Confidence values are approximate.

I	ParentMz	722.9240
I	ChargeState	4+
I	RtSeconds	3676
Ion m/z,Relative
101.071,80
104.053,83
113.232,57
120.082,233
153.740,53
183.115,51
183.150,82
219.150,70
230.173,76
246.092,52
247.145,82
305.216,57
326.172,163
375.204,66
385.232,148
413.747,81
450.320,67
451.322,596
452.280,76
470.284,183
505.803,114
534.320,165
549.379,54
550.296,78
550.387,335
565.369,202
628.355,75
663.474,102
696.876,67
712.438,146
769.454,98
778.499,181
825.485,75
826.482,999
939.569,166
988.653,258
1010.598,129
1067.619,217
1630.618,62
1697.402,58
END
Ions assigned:
| m/z | ion |
|---|---|
| 451.322 | y1 |
| 550.387 | y2 |
| 663.474 | y3 |
| 778.499 | y4 |
| 988.653 | y6 |
| 452.280 | b1 |
| 565.369 | b2 |
| 712.438 | b3 |
| 769.454 | b4 |
| 826.482 | b5 |
| 939.569 | b6 |
| 1010.598 | b7 |
| 1067.619 | b8 |
| 219.150 | int(VF-CO) |
| 246.092 | int(GMG) |
| 247.145 | int(VF) |
| 326.172 | int(PLD) |
| 375.204 | int(FVQ) |
| 101.071 | imm(Q) |
| 104.053 | imm(M) |
| 120.082 | imm(F) |
| 305.216 | intact tag |
Call: (+304.21)-FLFGGLAGMGATVFVQPLDLVK(+304.21) (confidence 0.99)
Modified residues: a TMTpro tag on the N-terminus and a TMTpro tag on K22 | Calculated mass: 2887.6531 Da | Matched intensity: 74% | Backbone bonds with an ion: 13 of 21 | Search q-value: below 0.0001 | Source protein: Mitochondrial 2-oxoglutarate/malate carrier protein (Slc25a11, Q9CR62) | Residues: 25-46 | Species: Mus musculus

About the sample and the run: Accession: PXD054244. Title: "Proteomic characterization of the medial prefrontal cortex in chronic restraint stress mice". Organism: Mus musculus. Proteins were subjected to digestion with trypsin. Measurements were performed with Orbitrap Fusion Lumos as the instrument.